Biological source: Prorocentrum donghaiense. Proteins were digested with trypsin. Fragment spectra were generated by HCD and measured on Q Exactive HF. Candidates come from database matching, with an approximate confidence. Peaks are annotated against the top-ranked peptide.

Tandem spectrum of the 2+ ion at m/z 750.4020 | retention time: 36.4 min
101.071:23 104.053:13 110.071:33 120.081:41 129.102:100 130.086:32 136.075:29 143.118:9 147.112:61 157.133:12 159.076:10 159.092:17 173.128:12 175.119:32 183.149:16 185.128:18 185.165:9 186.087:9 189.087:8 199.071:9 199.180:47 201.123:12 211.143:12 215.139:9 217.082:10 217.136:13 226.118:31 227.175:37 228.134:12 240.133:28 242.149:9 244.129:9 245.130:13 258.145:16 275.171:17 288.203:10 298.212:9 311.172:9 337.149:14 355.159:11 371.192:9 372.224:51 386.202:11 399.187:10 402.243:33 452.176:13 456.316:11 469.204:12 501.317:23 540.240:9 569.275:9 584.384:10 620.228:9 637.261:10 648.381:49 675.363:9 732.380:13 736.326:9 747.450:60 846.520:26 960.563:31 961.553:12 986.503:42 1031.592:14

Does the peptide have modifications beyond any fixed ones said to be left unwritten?
Yes. What should be reported: cyclisation to pyroglutamate on the N-terminus.

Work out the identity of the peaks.
175.12 [y1+], 288.20 [y2+], 402.24 [y4+], 501.32 [y5+], 648.38 [y6+], 747.45 [y7+], 846.52 [y8+], 960.56 [y9+], 1031.59 [y10+], 240.13 [b2+], 355.16 [b3+], 469.20 [b4+], 540.24 [b5+], 337.15 [b3-H2O+], 452.18 [b4-NH3+], 637.26 [b6-NH3+], 736.33 [b7-NH3+], 228.13 [int(GGL)], 101.07 [imm Q], 120.08 [imm F]

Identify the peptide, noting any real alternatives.
- (-17.03)-QKDNANVVFVGGLR (secure)

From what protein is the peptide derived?
RRM domain-containing protein (PCOR1329_LOCUS21760, A0ABN9RNI2, Prorocentrum cordatum), residues 101 to 114.